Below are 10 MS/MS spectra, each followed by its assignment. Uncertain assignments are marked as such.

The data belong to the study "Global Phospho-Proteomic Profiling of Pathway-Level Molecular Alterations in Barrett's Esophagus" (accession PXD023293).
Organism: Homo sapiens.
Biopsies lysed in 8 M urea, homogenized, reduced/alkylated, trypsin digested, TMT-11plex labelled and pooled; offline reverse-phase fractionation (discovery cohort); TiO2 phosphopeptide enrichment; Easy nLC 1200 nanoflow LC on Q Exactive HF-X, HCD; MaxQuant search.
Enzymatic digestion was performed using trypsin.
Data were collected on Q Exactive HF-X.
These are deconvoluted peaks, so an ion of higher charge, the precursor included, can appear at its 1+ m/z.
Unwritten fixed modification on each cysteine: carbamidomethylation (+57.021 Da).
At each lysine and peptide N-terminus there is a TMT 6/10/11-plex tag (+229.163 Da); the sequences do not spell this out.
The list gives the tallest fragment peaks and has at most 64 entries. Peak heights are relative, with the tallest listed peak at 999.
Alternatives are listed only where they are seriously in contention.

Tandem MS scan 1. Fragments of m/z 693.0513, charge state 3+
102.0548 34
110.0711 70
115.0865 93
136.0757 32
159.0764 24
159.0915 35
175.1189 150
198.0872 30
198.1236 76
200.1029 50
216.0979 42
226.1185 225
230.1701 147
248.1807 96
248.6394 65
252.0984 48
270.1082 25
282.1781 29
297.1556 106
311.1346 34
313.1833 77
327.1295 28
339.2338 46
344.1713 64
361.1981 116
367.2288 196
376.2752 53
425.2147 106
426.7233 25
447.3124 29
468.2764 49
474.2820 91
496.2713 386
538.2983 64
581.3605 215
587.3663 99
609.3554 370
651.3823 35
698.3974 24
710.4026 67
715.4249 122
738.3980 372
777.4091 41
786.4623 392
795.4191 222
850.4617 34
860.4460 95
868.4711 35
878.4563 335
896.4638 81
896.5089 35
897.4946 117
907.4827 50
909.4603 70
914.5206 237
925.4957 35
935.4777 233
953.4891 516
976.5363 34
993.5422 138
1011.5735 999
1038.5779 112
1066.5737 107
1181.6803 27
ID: HEIEGTGLPQAQLLWR, 0.99
Chemical formula: C91[13C]4H150N25[15N]O26 | Theoretical neutral mass: 2076.1319 Da | Error: +0.1 ppm | Explained intensity: 88% | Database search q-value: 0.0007 | Protein match: Protein Niban 2 (NIBAN2, Q96TA1)
Annotation: y8 (1011.5735) | b7 (953.4891) | y6 (786.4623) | b2 (496.2713) | b4 (738.3980) | b3 (609.3554) | b6-H2O (878.4563) | y7 (914.5206) | b7-H2O (935.4777) | int(PQ) (226.1185) | b5 (795.4191) | a3 (581.3605) | b1 (367.2288) | y1 (175.1189) | intact tag (230.1701) | y5 (715.4249) | y7-NH3 (897.4946) | y2 (361.1981) | a8 (1038.5779) | b8 (1066.5737) | int(PQA) (297.1556) | int(PQAQ) (425.2147) | y4 (587.3663) | y3 (474.2820) | b6 (896.4638) | int(PQ-CO) (198.1236) | imm(H) (110.0711) | a4 (710.4026) | b2^2+ (248.6394) | int(PQAQL) (538.2983) | y2-NH3 (344.1713) | int(QA) (200.1029) | a2 (468.2764) | a1 (339.2338) | int(GTG) (216.0979) | b5-H2O (777.4091) | int(PQAQLL) (651.3823) | a7 (925.4957) | a6 (868.4711) | imm(W) (159.0915) | imm(E) (102.0548) | b14-NH3^2+ (850.4617) | int(GTG-H2O) (198.0872) | y10 (1181.6803) | y5-NH3 (698.3974) | int(GT) (159.0764)

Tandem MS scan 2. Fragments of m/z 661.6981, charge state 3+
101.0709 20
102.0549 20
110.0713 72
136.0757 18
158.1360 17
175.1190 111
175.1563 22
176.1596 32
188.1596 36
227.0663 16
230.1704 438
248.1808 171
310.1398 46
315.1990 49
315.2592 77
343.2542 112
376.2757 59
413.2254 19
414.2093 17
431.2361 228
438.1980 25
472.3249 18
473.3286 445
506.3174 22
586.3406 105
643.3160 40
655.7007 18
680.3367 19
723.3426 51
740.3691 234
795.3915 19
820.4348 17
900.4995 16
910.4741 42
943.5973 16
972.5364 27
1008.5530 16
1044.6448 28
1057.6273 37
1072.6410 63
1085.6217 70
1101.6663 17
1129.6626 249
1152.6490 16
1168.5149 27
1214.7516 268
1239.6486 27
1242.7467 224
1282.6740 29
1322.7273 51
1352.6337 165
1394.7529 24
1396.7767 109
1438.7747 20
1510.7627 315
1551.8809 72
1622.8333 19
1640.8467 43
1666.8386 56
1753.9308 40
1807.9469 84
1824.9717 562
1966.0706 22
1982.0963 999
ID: LYCEKENDPK, 0.99
Chemical formula: C79[13C]12H146N17[15N]3O26S | Theoretical neutral mass: 1982.0751 Da | Error: -1.3 ppm | Explained intensity: 27% | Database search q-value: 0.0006 | Protein match: Isoleucine--tRNA ligase, mitochondrial (IARS2, Q9NSE4)
Annotation: y2 (473.3286) | intact tag (230.1704) | b8 (1510.7627) | b1 (343.2542) | y6-NH3^2+ (586.3406) | a1 (315.2592) | y1 (376.2757) | y9 (1640.8467) | b2 (506.3174) | imm(E) (102.0549) | y9-H2O (1622.8333) | b4 (795.3915) | precursor-H2O^3+ (655.7007) | imm(Y) (136.0757) | b5 (1152.6490)

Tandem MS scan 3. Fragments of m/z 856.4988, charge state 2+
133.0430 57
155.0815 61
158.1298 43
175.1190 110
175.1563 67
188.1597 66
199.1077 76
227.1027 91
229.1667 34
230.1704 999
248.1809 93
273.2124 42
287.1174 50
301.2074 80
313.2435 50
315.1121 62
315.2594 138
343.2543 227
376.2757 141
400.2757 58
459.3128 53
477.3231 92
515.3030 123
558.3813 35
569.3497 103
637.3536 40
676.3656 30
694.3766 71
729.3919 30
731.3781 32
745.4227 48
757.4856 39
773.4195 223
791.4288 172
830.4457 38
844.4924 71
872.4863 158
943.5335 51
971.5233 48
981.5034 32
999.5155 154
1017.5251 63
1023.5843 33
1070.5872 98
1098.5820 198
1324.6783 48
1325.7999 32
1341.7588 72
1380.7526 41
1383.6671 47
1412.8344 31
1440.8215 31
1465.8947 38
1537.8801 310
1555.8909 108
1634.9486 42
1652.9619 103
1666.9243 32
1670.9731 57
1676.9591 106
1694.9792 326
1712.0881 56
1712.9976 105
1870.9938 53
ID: AVDESVLLLRPDR, 0.90
Chemical formula: C72[13C]4H131N20[15N]O23 | Theoretical neutral mass: 1710.9831 Da | Error: -0.0 ppm | Explained intensity: 30% | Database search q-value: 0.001 | Protein match: Alpha-2-macroglobulin-like protein 1 (A2ML1, A8K2U0)
Annotation: intact tag (230.1704) | b12 (1537.8801) | b3 (515.3030) | y1 (175.1190) | b1 (301.2074) | b2 (400.2757) | b7 (943.5335) | a1 (273.2124) | b6 (830.4457) | b10 (1325.7999) | b5 (731.3781)

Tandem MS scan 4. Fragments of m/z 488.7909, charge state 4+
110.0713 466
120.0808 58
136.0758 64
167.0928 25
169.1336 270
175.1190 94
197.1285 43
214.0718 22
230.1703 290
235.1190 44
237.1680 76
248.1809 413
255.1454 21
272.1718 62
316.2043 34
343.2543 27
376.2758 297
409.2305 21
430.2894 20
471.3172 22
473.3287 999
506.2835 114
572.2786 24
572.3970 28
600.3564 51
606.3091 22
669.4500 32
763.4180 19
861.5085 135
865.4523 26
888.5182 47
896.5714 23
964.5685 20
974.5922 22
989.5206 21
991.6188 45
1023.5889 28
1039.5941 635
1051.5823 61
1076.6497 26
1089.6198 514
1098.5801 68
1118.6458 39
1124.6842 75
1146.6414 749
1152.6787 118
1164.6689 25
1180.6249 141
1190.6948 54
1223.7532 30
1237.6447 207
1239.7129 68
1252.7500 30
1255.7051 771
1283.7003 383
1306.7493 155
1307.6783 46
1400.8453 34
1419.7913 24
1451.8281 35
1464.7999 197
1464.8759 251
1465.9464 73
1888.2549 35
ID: TM(ox)QVHLTVQVPPK, 0.90
Chemical formula: C82[13C]8H152N20[15N]2O23S | Theoretical neutral mass: 1951.1330 Da | Error: +0.7 ppm | Explained intensity: 38% | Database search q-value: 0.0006 | Protein match: Neuronal growth regulator 1 (NEGR1, Q7Z3B1)
Annotation: y2 (473.3287) | a9 (1255.7051) | imm(H) (110.0713) | b9 (1283.7003) | y1 (376.2758) | intact tag (230.1703) | y2^2+ (237.1680) | y4 (669.4500) | y6 (896.5714) | b3 (606.3091)

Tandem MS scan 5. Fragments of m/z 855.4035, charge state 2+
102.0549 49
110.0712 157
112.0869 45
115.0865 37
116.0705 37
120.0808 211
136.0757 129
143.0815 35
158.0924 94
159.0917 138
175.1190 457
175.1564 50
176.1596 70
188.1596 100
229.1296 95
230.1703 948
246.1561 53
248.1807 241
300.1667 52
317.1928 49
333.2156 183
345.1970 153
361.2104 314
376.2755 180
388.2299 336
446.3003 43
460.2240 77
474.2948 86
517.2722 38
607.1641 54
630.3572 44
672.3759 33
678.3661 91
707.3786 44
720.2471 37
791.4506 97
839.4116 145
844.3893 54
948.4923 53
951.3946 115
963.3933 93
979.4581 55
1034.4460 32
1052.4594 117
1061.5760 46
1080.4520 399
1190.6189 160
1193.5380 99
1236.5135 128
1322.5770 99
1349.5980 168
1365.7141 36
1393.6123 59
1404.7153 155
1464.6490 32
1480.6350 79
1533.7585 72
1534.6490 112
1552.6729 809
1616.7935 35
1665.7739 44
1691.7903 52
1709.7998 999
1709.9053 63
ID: MGIEQNMCEVNR, 0.50; else MIGEQNMCEVNR, 0.40
These differ by one swap of neighbours.
Annotation for the leading candidate: precursor (1709.7998) | intact tag (230.1703) | y1 (175.1190) | y3 (388.2299) | b1 (361.2104) | a1 (333.2156) | y11 (1349.5980) | b8 (1193.5380) | b9 (1322.5770) | y1-NH3 (158.0924) | imm(E) (102.0549) | imm(R-NH3) (112.0869) | y4 (517.2722)

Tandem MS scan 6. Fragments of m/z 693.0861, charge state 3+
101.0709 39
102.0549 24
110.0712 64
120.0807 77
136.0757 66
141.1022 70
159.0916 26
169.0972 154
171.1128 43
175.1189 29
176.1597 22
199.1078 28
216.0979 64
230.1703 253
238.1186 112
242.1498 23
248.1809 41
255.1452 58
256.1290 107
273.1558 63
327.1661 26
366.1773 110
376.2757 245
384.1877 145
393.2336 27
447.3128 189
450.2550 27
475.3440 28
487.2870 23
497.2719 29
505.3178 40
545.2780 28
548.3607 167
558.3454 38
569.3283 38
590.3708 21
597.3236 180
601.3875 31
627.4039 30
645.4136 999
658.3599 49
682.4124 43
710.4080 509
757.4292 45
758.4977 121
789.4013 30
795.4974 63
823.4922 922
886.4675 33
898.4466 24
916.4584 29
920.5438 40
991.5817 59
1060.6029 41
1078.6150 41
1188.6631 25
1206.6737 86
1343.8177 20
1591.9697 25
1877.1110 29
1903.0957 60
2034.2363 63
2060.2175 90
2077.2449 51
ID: YGFLLPASQIIPTAK, 0.99
Chemical formula: C94[13C]8H163N19[15N]2O24 | Theoretical neutral mass: 2076.2389 Da | Error: -1.2 ppm | Explained intensity: 81% | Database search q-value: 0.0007 | Protein match: Carboxypeptidase A1 (CPA1, P15085)
Annotation: y4 (645.4136) | b5 (823.4922) | b4 (710.4080) | intact tag (230.1703) | y1 (376.2757) | y2 (447.3128) | b3 (597.3236) | y3 (548.3607) | int(PA) (169.0972) | int(PASQ) (384.1877) | y5 (758.4977) | int(PAS-H2O) (238.1186) | int(PAS) (256.1290) | b9 (1206.6737) | imm(F) (120.0807) | int(PA-CO) (141.1022) | imm(Y) (136.0757) | int(SQ) (216.0979) | a5 (795.4974) | b7 (991.5817) | precursor (2077.2449) | int(PT-CO) (171.1128) | a4 (682.4124) | b8-H2O (1060.6029) | b8 (1078.6150) | b6 (920.5438) | imm(Q) (101.0709) | a3 (569.3283) | y4-H2O (627.4039) | int(PASQI) (497.2719) | int(PT) (199.1078) | b1 (393.2336) | b2 (450.2550) | b9-H2O (1188.6631) | int(QI) (242.1498)

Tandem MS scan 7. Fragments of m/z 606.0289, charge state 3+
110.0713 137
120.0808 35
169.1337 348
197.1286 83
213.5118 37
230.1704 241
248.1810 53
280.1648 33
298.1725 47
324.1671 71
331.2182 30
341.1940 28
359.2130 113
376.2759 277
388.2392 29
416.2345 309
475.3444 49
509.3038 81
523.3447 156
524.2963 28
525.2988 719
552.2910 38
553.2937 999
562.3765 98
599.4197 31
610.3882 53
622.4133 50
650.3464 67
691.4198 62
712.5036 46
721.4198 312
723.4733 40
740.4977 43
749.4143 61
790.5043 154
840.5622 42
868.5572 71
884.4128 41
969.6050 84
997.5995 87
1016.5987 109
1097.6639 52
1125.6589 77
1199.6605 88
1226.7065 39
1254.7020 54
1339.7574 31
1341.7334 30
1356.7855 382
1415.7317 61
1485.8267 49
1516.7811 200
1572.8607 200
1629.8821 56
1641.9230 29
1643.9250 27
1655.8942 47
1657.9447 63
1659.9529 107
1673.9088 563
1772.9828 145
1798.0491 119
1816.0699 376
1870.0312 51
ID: RQLLQEQESVK, 0.90
Chemical formula: C73[13C]8H140N20[15N]2O24 | Theoretical neutral mass: 1815.0620 Da | Error: +1.6 ppm | Explained intensity: 22% | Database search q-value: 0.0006 | Protein match: Desmoplakin (DSP, P15924)
Annotation: precursor (1816.0699) | y1 (376.2759) | intact tag (230.1704) | y3 (562.3765) | b6 (997.5995) | a6 (969.6050) | b7 (1125.6589) | b5 (868.5572) | y4 (691.4198) | b8 (1254.7020) | b3-NH3 (610.3882) | a7 (1097.6639) | y2 (475.3444) | a4 (712.5036) | b4 (740.4977) | a5 (840.5622) | b4-NH3 (723.4733) | a8 (1226.7065) | a3 (599.4197) | b9 (1341.7334)

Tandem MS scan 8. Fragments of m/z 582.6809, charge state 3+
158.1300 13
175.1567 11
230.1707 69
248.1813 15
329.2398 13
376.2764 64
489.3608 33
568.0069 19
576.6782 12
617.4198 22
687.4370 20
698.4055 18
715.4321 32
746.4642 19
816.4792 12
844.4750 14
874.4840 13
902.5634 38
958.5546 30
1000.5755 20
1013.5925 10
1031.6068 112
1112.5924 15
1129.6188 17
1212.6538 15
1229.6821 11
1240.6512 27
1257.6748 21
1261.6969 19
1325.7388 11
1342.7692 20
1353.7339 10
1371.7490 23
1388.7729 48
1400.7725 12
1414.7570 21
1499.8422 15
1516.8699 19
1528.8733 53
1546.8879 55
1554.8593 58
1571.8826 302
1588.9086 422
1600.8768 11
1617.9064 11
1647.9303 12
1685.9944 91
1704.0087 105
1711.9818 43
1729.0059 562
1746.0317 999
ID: VRTEEREQIK, 0.90
Chemical formula: C69[13C]8H134N20[15N]2O23 | Theoretical neutral mass: 1745.0201 Da | Error: +0.4 ppm | Explained intensity: 45% | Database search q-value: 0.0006
Annotation: precursor (1746.0317) | y6 (1031.6068) | intact tag (230.1707) | y1 (376.2764) | y5 (902.5634) | y2 (489.3608) | b4 (715.4321) | b8-NH3 (1240.6512) | y3 (617.4198) | b8 (1257.6748) | b6 (1000.5755) | a4 (687.4370) | y8 (1261.6969) | y4 (746.4642) | b4-NH3 (698.4055) | b7 (1129.6188) | b7-NH3 (1112.5924) | b5 (844.4750) | b1 (329.2398) | y9-NH3 (1400.7725) | a5 (816.4792) | precursor-H2O^3+ (576.6782) | a8 (1229.6821) | y6-H2O (1013.5925) | b9-NH3 (1353.7339)

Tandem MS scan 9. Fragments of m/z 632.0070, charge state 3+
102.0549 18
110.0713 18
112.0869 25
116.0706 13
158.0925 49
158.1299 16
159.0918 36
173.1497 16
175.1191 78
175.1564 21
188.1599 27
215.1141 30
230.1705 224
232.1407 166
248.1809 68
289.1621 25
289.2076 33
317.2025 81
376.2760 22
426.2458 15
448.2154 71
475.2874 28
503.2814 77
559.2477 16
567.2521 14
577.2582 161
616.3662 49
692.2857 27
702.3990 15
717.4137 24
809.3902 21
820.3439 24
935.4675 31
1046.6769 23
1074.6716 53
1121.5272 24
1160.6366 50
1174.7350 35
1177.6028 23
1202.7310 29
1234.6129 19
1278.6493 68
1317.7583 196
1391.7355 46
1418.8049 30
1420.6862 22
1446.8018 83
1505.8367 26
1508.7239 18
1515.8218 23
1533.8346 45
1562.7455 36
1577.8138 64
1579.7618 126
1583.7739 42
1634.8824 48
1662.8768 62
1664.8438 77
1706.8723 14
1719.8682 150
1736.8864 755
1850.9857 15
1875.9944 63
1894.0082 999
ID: SWITKQDESEGR, 0.99
Chemical formula: C76[13C]8H134N20[15N]2O27 | Theoretical neutral mass: 1892.9998 Da | Error: -0.3 ppm | Explained intensity: 64% | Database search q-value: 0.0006 | Protein match: Zinc finger protein 185 (ZNF185, O15231)
Annotation: precursor (1894.0082) | intact tag (230.1705) | b7 (1317.7583) | y2 (232.1407) | y5 (577.2582) | b8 (1446.8018) | b1 (317.2025) | y1 (175.1191) | b2 (503.2814) | y4 (448.2154) | y9 (1278.6493) | y11 (1577.8138) | b10 (1662.8768) | b5 (1074.6716) | y1-NH3 (158.0925) | b3 (616.3662) | a10 (1634.8824) | y10 (1391.7355) | b9 (1533.8346) | imm(W) (159.0918) | a6 (1174.7350) | a1 (289.2076) | a8 (1418.8049) | y2-NH3 (215.1141) | b6 (1202.7310) | a2 (475.2874) | y6 (692.2857) | a9 (1505.8367) | imm(R-NH3) (112.0869) | y7 (820.3439) | b4 (717.4137) | a5 (1046.6769) | b9-H2O (1515.8218) | y8 (1177.6028) | imm(E) (102.0549) | y5-H2O (559.2477) | int(TKQD) (702.3990)

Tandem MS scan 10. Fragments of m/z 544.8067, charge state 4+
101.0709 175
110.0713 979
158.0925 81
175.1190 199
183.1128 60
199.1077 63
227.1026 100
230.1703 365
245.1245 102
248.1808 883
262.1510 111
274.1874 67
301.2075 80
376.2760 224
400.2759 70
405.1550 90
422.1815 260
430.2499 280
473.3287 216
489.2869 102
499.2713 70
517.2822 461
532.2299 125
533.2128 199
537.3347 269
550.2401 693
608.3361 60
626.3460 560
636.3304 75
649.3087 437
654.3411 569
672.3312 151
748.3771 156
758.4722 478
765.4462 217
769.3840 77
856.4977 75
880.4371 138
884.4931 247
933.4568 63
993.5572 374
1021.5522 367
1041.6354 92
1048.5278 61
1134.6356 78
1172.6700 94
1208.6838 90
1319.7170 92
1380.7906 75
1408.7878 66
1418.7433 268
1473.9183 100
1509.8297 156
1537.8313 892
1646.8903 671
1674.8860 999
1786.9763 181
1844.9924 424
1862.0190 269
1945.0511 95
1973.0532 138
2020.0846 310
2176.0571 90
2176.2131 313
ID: VKPEEMMDERPK, 0.90
Chemical formula: C86[13C]12H165N20[15N]3O27S2 | Theoretical neutral mass: 2175.2000 Da | Error: -1.1 ppm | Explained intensity: 13% | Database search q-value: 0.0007 | Protein match: Apoptotic chromatin condensation inducer in the nucleus (ACIN1, Q9UKV3)
Annotation: y4 (758.4722) | intact tag (230.1703) | precursor (2176.2131) | b8 (1418.7433) | y1 (376.2760) | y2 (473.3287) | b6 (1172.6700) | b5 (1041.6354)